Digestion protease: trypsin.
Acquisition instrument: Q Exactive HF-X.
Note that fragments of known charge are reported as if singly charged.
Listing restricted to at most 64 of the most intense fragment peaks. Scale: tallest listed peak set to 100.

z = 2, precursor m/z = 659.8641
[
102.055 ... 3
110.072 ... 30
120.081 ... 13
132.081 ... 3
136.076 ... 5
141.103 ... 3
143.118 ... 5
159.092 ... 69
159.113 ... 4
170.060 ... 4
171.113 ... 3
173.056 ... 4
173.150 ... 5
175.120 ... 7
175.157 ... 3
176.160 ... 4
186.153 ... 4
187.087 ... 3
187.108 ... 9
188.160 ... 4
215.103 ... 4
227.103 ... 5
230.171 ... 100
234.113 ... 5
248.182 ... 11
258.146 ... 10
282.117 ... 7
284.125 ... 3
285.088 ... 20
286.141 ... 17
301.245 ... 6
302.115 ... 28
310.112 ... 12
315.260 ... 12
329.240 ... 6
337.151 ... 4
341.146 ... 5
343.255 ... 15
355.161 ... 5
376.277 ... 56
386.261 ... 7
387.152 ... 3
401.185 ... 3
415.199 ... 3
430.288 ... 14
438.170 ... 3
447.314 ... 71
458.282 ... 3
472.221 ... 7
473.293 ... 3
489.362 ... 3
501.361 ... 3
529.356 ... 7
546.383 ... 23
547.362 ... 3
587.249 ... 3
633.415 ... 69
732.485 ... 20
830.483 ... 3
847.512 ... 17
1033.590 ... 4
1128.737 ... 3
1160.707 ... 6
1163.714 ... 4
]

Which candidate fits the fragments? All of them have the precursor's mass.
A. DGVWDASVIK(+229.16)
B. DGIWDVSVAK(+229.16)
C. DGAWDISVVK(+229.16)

B, namely DGIWDVSVAK(+229.16). Ion matches (b and y): 3 for A, 11 for B and 2 for C.

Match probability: 99%
Peak assignments: 376.28 y1, 447.31 y2, 546.38 y3, 633.42 y4, 732.49 y5, 847.51 y6, 1033.59 y7, 173.06 b2, 286.14 b3, 472.22 b4, 587.25 b5, 430.29 y2-NH3, 529.36 y3-NH3, 830.48 y6-NH3, 258.15 a3, 143.12 internal GI-CO, 159.11 internal VS-CO, 171.11 internal GI, 187.11 internal VS, 215.10 internal DV, 302.12 internal WD, 401.19 internal WDV, 415.20 internal IWD, 159.09 immonium W, 230.17 whole tag